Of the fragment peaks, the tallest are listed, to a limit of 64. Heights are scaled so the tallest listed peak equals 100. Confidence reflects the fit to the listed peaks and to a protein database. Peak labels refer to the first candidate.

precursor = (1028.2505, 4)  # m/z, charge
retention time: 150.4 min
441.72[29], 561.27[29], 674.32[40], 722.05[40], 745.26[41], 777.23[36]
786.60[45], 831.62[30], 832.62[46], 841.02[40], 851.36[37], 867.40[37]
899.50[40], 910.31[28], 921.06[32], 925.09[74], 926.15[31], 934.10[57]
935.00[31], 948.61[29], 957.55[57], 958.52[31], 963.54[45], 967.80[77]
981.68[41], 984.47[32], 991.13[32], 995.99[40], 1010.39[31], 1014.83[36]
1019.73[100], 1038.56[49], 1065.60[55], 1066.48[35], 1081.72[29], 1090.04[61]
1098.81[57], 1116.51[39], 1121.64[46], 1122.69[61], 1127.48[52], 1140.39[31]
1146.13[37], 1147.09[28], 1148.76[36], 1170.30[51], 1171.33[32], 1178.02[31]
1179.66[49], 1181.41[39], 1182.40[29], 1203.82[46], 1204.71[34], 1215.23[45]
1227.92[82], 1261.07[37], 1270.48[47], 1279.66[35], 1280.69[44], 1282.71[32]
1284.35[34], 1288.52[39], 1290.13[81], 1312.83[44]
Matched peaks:
mz,ion
561.27,y5
674.32,y6 +L
745.26,y7 +A
441.72,y8^2 +H
1181.41,y11 +NAN
957.55,y17^2
1014.83,y18^2 +D
1065.60,y19^2 +T
1179.66,y21^2 +DL
1215.23,y22^2 +A
1279.66,y23^2 +E
1098.81,b18^2
948.61,y17-H2O^2
934.10,b15^2 or y25^3
1182.40,y11 M+1
Peptide call: [+229.1629]-EIGEATEHLTQLEADLTDVQDENFNANHALSGLER via the M+1 peak
Est. probability: 0.65
Next best: [+229.1629]-EIGEATEHLTQ[+0.9840]LEADLTDVQDENFNANHALSGLER - 0.15; other - 0.20
Either deamidation, or the instrument picked a heavier isotope.
Measured neutral mass: 4108.973 Da (M+1 peak)

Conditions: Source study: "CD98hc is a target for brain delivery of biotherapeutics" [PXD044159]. The sample originates from Homo sapiens. The protease here was trypsin. Fragment spectra were generated by CID and measured on Orbitrap Fusion. The fragment scans are low resolution (about ±0.5 m/z).